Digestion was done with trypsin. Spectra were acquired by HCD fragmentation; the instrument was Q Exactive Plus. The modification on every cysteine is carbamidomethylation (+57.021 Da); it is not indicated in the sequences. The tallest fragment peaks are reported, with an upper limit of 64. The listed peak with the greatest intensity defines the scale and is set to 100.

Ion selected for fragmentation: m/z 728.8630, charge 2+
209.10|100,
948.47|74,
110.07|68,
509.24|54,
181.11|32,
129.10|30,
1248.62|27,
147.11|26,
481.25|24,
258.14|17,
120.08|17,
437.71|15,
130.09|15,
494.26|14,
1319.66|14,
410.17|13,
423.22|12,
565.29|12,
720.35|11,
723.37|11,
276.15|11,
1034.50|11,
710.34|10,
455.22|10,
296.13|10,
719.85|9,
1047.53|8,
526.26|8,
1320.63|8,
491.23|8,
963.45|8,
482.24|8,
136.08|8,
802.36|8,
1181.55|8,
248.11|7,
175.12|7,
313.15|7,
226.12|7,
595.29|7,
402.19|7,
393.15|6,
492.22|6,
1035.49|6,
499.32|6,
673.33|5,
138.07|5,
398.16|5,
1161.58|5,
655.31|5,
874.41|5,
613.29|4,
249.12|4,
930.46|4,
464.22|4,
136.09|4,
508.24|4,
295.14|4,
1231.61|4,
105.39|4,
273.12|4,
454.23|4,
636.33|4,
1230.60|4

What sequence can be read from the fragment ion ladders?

The precursor appears at m/z 728.8630 with charge 2+; its neutral mass is 1455.711 Da.

y ions in order from the C-terminus, measured from water plus a proton (19.018):
y1 147.11: +128.09 = K
y2 276.15: +129.04 = E
y3 423.22: +147.07 = F
y4 494.26: +71.04 = A
y5 565.29: +71.03 = A
y6 636.33: +71.04 = A
y7 723.37: +87.04 = S
y9 948.47: +225.10 = perhaps P + Q (order unknown)
y10 1047.53: +99.06 = V
y11 1161.58: +114.05 = N
y12 1248.62: +87.04 = S
y13 1319.66: +71.04 = A
MH+ - last y ion: 137.06 = H

We read the b series from the N-terminus, starting from a proton (1.007):
b2 209.10: +208.09 = perhaps A + H (order unknown)
b3 296.13: +87.03 = S
b4 410.17: +114.04 = N
b5 509.24: +99.07 = V
b 963.45: +454.21 = residues left unassigned
b 1034.50: +71.05 = A
Gap between the last b ion and the whole peptide (MH+, less water): 404.21 = residues left unassigned

Putting the steps together: HASNV<gap 225.10>SAAAFEK. This is not a full sequence.

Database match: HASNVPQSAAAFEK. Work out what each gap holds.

The gap of 225.10 is PQ, calculated 225.111.
Peptide mass: 1455.711 Da (calculated).

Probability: 0.99
Assigned peaks: 209.10 -> b2, 948.47 -> y9, 110.07 -> immonium H, 509.24 -> b5, 181.11 -> a2, 129.10 -> y1-H2O, 1248.62 -> y12, 147.11 -> y1, 481.25 -> a5, 258.14 -> y2-H2O, 120.08 -> immonium F, 437.71 -> b9-H2O^2, 130.09 -> y1-NH3, 494.26 -> y4, 1319.66 -> y13, 410.17 -> b4, 423.22 -> y3, 565.29 -> y5, 720.35 -> parent-NH3^2, 723.37 -> y7, 276.15 -> y2, 1034.50 -> b11, 455.22 -> PQSAA internal, 296.13 -> b3, 719.85 -> parent-H2O^2, 1047.53 -> y10, 526.26 -> PQSAAA internal, 491.23 -> b5-H2O, 963.45 -> b10, 482.24 -> b10^2, 1181.55 -> b12, 313.15 -> PQS internal, 226.12 -> PQ internal, 402.19 -> b8-H2O^2, 393.15 -> b4-NH3, 492.22 -> b5-NH3, 1161.58 -> y11, 874.41 -> b9-H2O, 930.46 -> y9-H2O, 295.14 -> PQS-H2O internal, 1231.61 -> y12-NH3, 273.12 -> ASN internal, 636.33 -> y6, 1230.60 -> y12-H2O